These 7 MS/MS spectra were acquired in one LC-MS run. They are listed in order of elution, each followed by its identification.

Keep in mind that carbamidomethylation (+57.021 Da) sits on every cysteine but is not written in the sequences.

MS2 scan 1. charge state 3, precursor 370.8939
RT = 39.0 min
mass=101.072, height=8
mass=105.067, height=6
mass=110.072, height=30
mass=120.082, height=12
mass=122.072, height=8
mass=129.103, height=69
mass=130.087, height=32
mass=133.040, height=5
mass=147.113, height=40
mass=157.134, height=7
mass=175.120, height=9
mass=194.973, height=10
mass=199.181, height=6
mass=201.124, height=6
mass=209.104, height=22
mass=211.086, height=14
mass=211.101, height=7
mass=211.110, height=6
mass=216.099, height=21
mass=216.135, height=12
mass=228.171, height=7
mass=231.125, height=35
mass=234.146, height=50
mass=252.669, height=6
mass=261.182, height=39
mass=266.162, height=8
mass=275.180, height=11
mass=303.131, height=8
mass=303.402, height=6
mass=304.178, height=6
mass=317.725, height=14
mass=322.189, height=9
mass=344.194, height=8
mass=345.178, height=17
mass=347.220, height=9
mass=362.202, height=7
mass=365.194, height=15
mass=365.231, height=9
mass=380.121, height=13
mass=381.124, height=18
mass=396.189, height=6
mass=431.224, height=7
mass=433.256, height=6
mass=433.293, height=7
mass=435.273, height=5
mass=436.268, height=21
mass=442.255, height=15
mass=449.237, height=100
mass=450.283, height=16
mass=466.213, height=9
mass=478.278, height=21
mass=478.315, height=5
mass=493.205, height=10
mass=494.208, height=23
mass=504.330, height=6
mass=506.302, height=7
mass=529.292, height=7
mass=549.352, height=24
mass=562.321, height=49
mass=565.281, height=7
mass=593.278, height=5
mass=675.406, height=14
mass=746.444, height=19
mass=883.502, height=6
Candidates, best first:
#1 VKHALISQSK (99%)
Calculated mass: 1109.6557 Da; Share of listed intensity explained: 65%; Species: Drosophila melanogaster
Fragment assignments: Imm-Q at 101.072 | Imm-H at 110.072 | y(1)-H2O at 129.103 | y(1)-NH3 at 130.087 | y(1) at 147.113 | IS internal at 201.124 | HA internal at 209.104 | SQ internal at 216.099 | y(2)-H2O at 216.135 | b(2) at 228.171 | y(2) at 234.146 | KH internal at 266.162 | b(5)^2 at 275.180 | SQS internal at 303.131 | HAL internal at 322.189 | y(3)-H2O at 344.194 | y(3)-NH3 at 345.178 | b(3)-H2O at 347.220 | y(3) at 362.202 | b(3) at 365.231 | y(4)-H2O at 431.224 | HALI internal at 435.273 | b(4) at 436.268 | y(8)^2 at 442.255 | y(4) at 449.237 | KHAL internal at 450.283 | y(9)^2 at 506.302 | b(5) at 549.352 | y(5) at 562.321 | y(6) at 675.406 | y(7) at 746.444 | y(8) at 883.502

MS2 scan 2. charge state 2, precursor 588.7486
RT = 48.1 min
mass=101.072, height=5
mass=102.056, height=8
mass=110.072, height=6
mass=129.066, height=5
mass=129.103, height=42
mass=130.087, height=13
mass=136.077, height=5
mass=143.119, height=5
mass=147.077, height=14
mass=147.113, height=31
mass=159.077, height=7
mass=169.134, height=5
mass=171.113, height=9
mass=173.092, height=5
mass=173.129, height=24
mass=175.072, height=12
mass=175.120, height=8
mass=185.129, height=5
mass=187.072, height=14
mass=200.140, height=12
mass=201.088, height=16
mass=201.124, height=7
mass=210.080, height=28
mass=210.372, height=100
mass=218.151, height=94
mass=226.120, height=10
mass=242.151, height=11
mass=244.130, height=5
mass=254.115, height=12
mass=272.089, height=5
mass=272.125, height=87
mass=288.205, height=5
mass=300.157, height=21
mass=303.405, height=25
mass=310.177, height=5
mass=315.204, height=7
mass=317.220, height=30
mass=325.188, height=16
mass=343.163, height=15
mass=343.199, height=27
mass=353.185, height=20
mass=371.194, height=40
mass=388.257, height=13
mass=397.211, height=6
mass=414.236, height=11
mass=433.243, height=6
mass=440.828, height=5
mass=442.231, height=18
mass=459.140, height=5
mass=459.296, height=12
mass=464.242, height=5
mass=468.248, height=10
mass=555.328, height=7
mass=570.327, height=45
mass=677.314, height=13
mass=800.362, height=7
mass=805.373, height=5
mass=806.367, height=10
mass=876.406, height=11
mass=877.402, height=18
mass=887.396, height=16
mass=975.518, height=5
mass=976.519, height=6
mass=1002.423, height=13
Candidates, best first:
#1 SSDSSNMSAYK (90%)
Calculated mass: 1175.4765 Da; Share of listed intensity explained: 16%
Fragment assignments: y(1)-H2O at 129.103 | y(1)-NH3 at 130.087 | Imm-Y at 136.077 | a(2) at 147.077 | y(1) at 147.113 | b(2) at 175.072 | b(3)-H2O at 272.089 | y(2) at 310.177 | y(4) at 468.248 | y(7) at 800.362 | y(8) at 887.396 | y(9) at 1002.423

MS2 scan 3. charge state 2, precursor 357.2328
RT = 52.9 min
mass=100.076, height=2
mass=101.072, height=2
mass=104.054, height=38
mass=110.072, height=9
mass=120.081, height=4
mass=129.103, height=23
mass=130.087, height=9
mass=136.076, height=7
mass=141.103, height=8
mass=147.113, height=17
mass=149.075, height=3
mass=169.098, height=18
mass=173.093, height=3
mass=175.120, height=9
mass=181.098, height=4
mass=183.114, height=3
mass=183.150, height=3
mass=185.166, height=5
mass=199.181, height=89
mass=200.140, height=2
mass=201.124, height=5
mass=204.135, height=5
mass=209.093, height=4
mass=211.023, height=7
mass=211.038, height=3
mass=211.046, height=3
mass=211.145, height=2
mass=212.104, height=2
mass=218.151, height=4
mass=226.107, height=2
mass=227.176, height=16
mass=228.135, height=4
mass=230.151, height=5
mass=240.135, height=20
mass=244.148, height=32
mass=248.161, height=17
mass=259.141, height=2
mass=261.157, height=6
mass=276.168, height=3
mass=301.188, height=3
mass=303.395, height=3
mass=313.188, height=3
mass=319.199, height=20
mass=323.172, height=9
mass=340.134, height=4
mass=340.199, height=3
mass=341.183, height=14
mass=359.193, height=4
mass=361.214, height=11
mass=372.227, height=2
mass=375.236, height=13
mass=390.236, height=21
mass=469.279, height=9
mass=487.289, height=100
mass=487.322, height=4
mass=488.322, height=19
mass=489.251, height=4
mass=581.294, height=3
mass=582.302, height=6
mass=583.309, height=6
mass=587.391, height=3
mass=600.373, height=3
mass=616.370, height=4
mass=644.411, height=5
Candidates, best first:
#1 LLPAATK (99%)
Calculated mass: 712.4483 Da; Share of listed intensity explained: 65%
Fragment assignments: y(1)-H2O at 129.103 | y(1)-NH3 at 130.087 | PA-CO internal at 141.103 | y(1) at 147.113 | PA internal at 169.098 | AT internal at 173.093 | LP-CO internal at 183.150 | a(2) at 199.181 | LP internal at 211.145 | b(2) at 227.176 | y(2)-H2O at 230.151 | PAA internal at 240.135 | y(5)^2 at 244.148 | y(2) at 248.161 | y(3)-H2O at 301.188 | y(3) at 319.199 | PAAT internal at 341.183 | y(4)-H2O at 372.227 | y(4) at 390.236 | y(5)-H2O at 469.279 | y(5) at 487.289 | y(6) at 600.373

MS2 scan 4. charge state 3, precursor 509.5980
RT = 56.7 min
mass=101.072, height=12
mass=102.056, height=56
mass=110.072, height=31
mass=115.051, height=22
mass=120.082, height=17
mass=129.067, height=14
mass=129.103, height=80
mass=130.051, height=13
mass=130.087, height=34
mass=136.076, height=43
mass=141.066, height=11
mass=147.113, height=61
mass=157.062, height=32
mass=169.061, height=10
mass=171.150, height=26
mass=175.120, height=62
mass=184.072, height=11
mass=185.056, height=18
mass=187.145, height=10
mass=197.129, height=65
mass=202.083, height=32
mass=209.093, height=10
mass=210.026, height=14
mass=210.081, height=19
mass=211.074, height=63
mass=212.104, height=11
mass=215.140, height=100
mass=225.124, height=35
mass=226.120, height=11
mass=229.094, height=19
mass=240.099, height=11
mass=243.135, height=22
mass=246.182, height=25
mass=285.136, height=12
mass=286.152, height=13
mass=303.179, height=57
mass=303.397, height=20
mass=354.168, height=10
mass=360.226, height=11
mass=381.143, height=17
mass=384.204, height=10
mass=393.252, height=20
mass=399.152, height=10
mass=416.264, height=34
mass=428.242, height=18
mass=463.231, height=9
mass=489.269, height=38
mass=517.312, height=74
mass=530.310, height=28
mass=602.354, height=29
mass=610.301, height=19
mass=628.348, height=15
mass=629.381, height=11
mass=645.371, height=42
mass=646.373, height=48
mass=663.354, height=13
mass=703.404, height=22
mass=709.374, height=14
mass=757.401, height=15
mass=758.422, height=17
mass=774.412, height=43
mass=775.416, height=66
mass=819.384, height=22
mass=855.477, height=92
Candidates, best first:
#1 SNNNNKPEVHFVK (99%)
Calculated mass: 1525.7637 Da; Share of listed intensity explained: 37%; Species: Drosophila melanogaster
Fragment assignments: Imm-E at 102.056 | Imm-H at 110.072 | Imm-F at 120.082 | y(1)-H2O at 129.103 | y(1)-NH3 at 130.087 | y(1) at 147.113 | b(2)-H2O at 184.072 | b(2)-NH3 at 185.056 | y(3)^2 at 197.129 | b(2) at 202.083 | y(2) at 246.182 | VHF internal at 384.204 | y(3) at 393.252 | y(7)^2 at 428.242 | PEVH internal at 463.231 | y(4) at 530.310 | PEVHF internal at 610.301 | y(5) at 629.381 | y(11)^2 at 663.354 | PEVHFV internal at 709.374 | y(6) at 758.422 | y(7) at 855.477

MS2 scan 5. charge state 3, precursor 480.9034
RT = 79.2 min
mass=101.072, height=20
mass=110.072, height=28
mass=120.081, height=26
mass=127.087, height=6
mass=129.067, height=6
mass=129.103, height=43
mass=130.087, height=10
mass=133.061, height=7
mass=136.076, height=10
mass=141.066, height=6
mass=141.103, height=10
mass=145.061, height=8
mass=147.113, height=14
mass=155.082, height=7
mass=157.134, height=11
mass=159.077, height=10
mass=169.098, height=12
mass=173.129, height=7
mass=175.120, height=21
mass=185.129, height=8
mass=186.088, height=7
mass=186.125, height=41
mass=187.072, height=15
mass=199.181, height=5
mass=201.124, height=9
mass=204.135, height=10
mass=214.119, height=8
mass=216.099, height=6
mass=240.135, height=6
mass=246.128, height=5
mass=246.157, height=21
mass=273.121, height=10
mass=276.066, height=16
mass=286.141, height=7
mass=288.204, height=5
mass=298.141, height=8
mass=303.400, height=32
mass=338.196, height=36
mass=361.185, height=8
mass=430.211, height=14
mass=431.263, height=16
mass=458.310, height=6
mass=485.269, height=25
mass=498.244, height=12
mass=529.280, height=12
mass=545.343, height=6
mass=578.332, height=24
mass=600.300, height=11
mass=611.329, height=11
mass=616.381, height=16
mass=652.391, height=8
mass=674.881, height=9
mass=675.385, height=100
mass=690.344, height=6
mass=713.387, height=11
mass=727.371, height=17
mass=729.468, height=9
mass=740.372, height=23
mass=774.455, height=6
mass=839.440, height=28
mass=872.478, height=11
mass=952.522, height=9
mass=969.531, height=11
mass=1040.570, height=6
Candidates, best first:
#1 NVDCIVEIHDAR (99%)
Calculated mass: 1439.6827 Da; Share of listed intensity explained: 22%; Species: Drosophila melanogaster
Fragment assignments: Imm-H at 110.072 | y(1) at 175.120 | a(2) at 186.125 | b(2) at 214.119 | y(2) at 246.157 | y(3) at 361.185 | y(4) at 498.244 | y(5) at 611.329 | y(6) at 740.372 | y(7) at 839.440 | y(8) at 952.522

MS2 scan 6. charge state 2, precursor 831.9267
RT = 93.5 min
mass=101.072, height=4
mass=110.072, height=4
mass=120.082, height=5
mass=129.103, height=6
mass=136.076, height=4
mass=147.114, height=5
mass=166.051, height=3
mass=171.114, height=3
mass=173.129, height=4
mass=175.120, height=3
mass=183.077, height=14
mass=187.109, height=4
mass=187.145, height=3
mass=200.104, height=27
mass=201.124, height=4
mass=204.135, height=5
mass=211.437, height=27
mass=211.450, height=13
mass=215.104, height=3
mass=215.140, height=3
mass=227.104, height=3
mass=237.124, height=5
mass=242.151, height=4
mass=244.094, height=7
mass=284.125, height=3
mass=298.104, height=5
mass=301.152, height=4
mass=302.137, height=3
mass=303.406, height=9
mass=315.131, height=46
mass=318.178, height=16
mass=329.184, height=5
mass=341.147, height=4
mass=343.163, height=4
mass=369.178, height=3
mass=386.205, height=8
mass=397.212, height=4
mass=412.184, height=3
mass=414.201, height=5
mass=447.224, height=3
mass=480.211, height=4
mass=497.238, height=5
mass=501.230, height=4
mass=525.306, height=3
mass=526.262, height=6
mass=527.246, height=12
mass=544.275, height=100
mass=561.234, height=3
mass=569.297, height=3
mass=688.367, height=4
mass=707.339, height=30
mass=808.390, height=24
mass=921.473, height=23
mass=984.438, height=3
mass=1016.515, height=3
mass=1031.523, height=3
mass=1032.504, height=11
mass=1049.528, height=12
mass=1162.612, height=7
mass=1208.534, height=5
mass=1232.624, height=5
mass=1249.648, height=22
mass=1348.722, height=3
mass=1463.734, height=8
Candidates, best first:
#1 AQDVSLQLTYPENGK (99%)
Calculated mass: 1661.8261 Da; Share of listed intensity explained: 81%; Species: Drosophila melanogaster
Fragment assignments: Imm-Q at 101.072 | y(1)-H2O at 129.103 | Imm-Y at 136.076 | y(1) at 147.114 | SL-CO internal at 173.129 | b(2)-NH3 at 183.077 | y(2)-NH3 at 187.109 | LT-CO internal at 187.145 | b(2) at 200.104 | SL internal at 201.124 | y(2) at 204.135 | DV internal at 215.104 | LT internal at 215.140 | PE internal at 227.104 | LQ internal at 242.151 | QD internal at 244.094 | DVS-H2O internal at 284.125 | b(3)-NH3 at 298.104 | y(3)-NH3 at 301.152 | DVS internal at 302.137 | b(3) at 315.131 | y(3) at 318.178 | SLQ internal at 329.184 | PEN internal at 341.147 | QDV internal at 343.163 | a(4) at 386.205 | b(4) at 414.201 | y(4) at 447.224 | b(5) at 501.230 | y(5)-H2O at 526.262 | y(5)-NH3 at 527.246 | y(5) at 544.275 | y(6) at 707.339 | y(7) at 808.390 | y(8) at 921.473 | y(9)-H2O at 1031.523 | y(9)-NH3 at 1032.504 | y(9) at 1049.528 | y(10) at 1162.612 | y(11)-NH3 at 1232.624 | y(11) at 1249.648 | y(12) at 1348.722 | y(13) at 1463.734

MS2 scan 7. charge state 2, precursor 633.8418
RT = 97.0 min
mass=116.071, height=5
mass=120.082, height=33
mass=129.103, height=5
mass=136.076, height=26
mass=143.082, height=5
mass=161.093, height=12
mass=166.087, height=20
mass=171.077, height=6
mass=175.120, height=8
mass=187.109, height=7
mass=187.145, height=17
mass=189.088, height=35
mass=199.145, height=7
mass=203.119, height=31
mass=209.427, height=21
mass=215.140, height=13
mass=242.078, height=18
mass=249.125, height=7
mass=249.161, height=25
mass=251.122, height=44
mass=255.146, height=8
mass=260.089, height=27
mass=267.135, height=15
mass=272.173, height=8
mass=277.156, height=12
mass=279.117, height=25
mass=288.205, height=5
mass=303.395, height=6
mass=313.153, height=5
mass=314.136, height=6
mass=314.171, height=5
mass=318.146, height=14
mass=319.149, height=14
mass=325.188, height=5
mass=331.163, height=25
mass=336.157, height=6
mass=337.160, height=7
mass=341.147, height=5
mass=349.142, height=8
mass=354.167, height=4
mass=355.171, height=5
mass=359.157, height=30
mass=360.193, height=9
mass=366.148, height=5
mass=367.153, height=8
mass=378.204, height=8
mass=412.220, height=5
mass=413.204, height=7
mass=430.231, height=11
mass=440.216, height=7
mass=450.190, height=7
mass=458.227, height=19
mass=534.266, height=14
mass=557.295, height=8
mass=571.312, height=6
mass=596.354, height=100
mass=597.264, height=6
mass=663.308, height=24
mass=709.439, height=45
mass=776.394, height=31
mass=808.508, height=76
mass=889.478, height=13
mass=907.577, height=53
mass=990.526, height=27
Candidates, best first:
#1 YLTLLESSNAR (99%)
Calculated mass: 1265.6616 Da; Share of listed intensity explained: 17%
Fragment assignments: Imm-Y at 136.076 | y(1) at 175.120 | a(2) at 249.161 | b(2) at 277.156 | b(3) at 378.204 | y(5) at 534.266 | y(6) at 663.308 | y(7) at 776.394 | y(8) at 889.478 | y(9) at 990.526
Probably co-isolated: GSDVVVIPAGVPR/2 at m/z 633.37, with b(3) at 260.089 | y(2) at 272.173 | b(4) at 359.157 | b(5) at 458.227 | b(6) at 557.295 | y(6) at 596.354 | y(7) at 709.439 | y(8) at 808.508 | y(9) at 907.577

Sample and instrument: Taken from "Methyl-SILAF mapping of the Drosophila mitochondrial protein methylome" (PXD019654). The sample was sourced from Drosophila melanogaster. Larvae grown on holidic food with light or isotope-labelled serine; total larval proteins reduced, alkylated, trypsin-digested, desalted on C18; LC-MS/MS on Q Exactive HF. Proteins were digested with trypsin. The technique used to fragment the peptides was HCD.